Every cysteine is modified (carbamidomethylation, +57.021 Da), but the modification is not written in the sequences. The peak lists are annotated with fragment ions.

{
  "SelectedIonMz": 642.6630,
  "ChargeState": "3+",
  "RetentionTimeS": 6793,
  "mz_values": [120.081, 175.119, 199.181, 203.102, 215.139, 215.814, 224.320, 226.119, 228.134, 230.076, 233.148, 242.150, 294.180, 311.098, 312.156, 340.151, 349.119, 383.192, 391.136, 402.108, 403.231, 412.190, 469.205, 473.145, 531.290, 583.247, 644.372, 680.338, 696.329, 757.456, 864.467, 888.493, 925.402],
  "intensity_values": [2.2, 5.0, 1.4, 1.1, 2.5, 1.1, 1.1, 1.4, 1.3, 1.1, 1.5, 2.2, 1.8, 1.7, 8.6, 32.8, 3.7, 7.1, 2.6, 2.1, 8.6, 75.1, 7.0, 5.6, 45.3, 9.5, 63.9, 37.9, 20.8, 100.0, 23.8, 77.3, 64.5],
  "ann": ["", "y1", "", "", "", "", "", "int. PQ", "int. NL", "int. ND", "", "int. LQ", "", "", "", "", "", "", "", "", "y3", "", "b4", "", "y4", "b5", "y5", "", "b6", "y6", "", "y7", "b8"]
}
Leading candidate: DPQQNLNDLMLLQLDR
Est. probability: 99%
Next best: none
Modifications: none
Calculated monoisotopic mass: 1924.9677 Da
Mass error: -0.3 ppm
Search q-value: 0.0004
From protein: Azurocidin (AZU1, P20160)
Protein positions: 108-123
Neutral mass: 1924.967 Da
Specificity: one end was not made by the enzyme
Residues the ladder does not order: D1-Q4, N7-D8, L14-D15

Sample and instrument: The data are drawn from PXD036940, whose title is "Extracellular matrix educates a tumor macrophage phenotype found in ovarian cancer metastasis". The analysed material came from Homo sapiens. The enzyme used for digestion was trypsin. Tandem mass spectra were obtained on Q Exactive.